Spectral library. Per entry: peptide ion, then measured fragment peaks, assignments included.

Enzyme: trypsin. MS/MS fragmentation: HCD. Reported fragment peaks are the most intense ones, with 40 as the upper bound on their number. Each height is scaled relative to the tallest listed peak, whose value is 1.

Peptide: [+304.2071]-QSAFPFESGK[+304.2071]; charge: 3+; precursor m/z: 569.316
120.08 : 0.30 = immonium F, 217.13 : 0.32 = int. FP-CO, 230.17 : 0.11, 245.13 : 0.28 = int. FP, 294.18 : 0.16,
305.21 : 0.11 = tag ion, 323.22 : 0.08, 374.17 : 0.18 = int. PFE, 391.23 : 0.51, 392.24 : 0.54,
423.29 : 0.09, 433.27 : 0.12 = b1, 451.32 : 0.60 = y1, 471.31 : 0.10, 471.81 : 0.24,
484.77 : 0.10 = y6^2, 490.21 : 0.09, 508.34 : 0.40 = y2, 519.84 : 0.13, 520.30 : 0.15 = b2,
520.34 : 1.00, 529.34 : 0.28, 550.39 : 0.09, 591.34 : 0.67 = b3, 595.37 : 0.65 = y3,
618.41 : 0.13, 647.44 : 0.37, 648.44 : 0.64, 649.38 : 0.13, 706.40 : 0.08 = y4-H2O,
710.41 : 0.20 = a4, 724.41 : 0.35 = y4, 731.48 : 0.13, 732.48 : 0.14, 738.41 : 0.96 = b4,
871.48 : 0.12 = y5, 882.54 : 0.11, 883.55 : 0.16, 884.55 : 0.18, 982.53 : 0.10 = b6
Posterior probability: 99%